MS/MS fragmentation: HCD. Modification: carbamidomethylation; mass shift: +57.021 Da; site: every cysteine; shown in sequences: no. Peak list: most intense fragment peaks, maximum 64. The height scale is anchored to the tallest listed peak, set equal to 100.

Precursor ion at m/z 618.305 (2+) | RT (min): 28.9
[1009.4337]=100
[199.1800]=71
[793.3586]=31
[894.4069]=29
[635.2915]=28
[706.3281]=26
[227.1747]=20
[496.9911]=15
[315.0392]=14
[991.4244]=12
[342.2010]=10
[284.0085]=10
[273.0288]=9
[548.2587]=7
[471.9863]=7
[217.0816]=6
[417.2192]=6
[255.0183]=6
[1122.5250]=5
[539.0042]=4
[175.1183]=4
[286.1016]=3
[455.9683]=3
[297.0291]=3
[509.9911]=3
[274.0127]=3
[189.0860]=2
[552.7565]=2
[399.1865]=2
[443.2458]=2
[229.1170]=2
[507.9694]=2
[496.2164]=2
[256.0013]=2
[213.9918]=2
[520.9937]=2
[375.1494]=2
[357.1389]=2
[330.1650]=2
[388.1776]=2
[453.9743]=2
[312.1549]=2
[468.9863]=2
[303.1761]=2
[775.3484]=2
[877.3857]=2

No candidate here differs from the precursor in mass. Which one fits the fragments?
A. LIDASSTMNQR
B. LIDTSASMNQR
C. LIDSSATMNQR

B fits best.

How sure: confident
Assignments: 175.1183 y1; 189.0860 int TS; 199.1800 a2; 217.0816 int DT; 227.1747 b2; 229.1170 int ID; 303.1761 y2; 312.1549 int IDT-H2O; 330.1650 int IDT; 342.2010 b3; 375.1494 int DTSA; 388.1776 y7-H2O++; 417.2192 y3; 443.2458 b4; 496.2164 y9-H2O++; 548.2587 y4; 552.7565 y10-H2O++; 635.2915 y5; 706.3281 y6; 775.3484 y7-H2O; 793.3586 y7; 877.3857 y8-NH3; 894.4069 y8; 991.4244 y9-H2O; 1009.4337 y9; 1122.5250 y10